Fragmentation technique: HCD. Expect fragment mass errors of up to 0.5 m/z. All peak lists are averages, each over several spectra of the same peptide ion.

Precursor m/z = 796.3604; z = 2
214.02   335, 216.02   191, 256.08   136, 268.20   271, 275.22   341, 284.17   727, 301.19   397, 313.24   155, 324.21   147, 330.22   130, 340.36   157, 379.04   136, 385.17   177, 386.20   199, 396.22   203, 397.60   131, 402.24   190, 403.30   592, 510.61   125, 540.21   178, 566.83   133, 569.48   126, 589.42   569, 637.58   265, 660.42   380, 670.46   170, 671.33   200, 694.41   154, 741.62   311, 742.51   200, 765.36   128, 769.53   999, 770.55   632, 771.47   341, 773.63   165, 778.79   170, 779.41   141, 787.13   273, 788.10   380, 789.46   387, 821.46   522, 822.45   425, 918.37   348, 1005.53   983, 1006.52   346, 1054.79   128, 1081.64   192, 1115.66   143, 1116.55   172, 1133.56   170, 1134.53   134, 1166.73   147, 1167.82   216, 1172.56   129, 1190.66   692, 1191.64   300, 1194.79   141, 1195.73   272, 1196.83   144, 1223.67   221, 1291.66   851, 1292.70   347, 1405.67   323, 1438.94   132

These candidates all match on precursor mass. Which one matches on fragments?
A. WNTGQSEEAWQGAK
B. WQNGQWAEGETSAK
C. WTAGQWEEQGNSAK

Choose A, WNTGQSEEAWQGAK.

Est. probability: 0.99
Peak labels: 275.22 is y3, 403.30 is y4, 589.42 is y5, 660.42 is y6, 789.46 is y7, 918.37 is y8, 1005.53 is y9, 1133.56 is y10, 1190.66 is y11, 1291.66 is y12, 1405.67 is y13, 301.19 is b2, 402.24 is b3, 1115.66 is y10-H2O, 1116.55 is y10-NH3, 694.41 is y13-H2O²⁺, 284.17 is b2-NH3, 385.17 is b3-NH3, 386.20 is y4-NH3 or y7-H2O²⁺, 1172.56 is b10-NH3 or y11-H2O, 1006.52 is y9 iso1, 1134.53 is y10 iso1, 1191.64 is y11 iso1, 1292.70 is y12 iso1